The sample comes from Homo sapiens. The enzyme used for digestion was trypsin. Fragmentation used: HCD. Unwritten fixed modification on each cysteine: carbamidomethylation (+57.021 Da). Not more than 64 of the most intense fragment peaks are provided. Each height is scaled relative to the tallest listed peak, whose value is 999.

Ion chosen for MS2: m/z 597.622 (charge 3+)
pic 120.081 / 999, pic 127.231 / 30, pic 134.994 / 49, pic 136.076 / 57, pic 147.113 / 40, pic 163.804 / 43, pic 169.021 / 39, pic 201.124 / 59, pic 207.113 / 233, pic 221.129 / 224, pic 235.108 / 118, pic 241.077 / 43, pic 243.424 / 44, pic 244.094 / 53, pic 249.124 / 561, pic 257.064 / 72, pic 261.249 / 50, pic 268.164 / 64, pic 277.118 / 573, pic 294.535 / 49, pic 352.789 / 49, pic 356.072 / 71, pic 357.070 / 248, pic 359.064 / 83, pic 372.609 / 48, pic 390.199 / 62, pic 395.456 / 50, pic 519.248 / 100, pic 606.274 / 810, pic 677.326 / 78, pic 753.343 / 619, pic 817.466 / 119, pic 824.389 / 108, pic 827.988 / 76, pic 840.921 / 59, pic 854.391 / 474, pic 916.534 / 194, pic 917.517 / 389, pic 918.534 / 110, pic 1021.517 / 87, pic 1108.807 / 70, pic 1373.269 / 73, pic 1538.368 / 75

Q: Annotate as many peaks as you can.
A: 147.11 y1 | 390.20 y3 | 519.25 y4 | 606.27 y5 | 854.39 y7 | 235.11 b2 | 753.34 b6 | 824.39 b7 | 207.11 a2 | 221.13 int TF-CO | 244.09 int EN | 249.12 int TF | 277.12 int EF | 120.08 imm F

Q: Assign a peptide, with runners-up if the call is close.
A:
  FSEEFLALTFSENEK (0.99)

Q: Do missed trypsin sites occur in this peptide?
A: No missed cleavages.

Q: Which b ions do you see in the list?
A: b2, b6 and b7.